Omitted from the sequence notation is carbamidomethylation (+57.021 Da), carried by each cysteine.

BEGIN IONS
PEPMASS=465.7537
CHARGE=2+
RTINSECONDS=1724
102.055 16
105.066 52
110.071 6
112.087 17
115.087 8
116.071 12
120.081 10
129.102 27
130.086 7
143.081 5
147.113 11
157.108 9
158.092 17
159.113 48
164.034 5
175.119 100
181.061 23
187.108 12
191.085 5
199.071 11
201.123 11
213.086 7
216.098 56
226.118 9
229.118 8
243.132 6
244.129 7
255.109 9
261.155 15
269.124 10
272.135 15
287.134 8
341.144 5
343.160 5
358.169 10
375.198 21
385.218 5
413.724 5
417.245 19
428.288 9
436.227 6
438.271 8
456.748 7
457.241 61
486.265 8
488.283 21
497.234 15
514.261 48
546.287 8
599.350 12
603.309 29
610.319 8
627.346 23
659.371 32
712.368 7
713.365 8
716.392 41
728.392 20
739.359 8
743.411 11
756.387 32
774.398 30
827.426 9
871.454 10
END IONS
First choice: RDLEIER, probable, 95%
PTMs: none
Molecular formula: C38H67N13O14
Calculated mass: 929.4930 Da
Error: -0.2 ppm
Order taken from the database: none
Peak annotations: 175.12: y1; 417.25: y3; 546.29: y4; 659.37: y5; 774.40: y6; 272.14: b2; 385.22: b3; 514.26: b4; 627.35: b5; 756.39: b6; 157.11: y1-H2O; 158.09: y1-NH3; 287.13: y2-NH3; 255.11: b2-NH3; 497.23: b4-NH3; 610.32: b5-NH3; 739.36: b6-NH3; 486.27: a4; 599.35: a5; 728.39: a6; 456.75: precursor-H2O++; 457.24: precursor-NH3++; 201.12: int. DL-CO; 229.12: int. DL; 243.13: int. LE; 102.06: imm. E; 112.09: imm. R-NH3

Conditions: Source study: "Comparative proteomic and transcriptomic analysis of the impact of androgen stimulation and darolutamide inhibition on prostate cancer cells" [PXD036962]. The sample was prepared from Homo sapiens. Experimental condition: strain: VCaP; material: prostate cancer cell line. Proteins were cut into peptides with trypsin. The measurements used Q Exactive Plus as the mass spectrometer and HCD for fragmentation.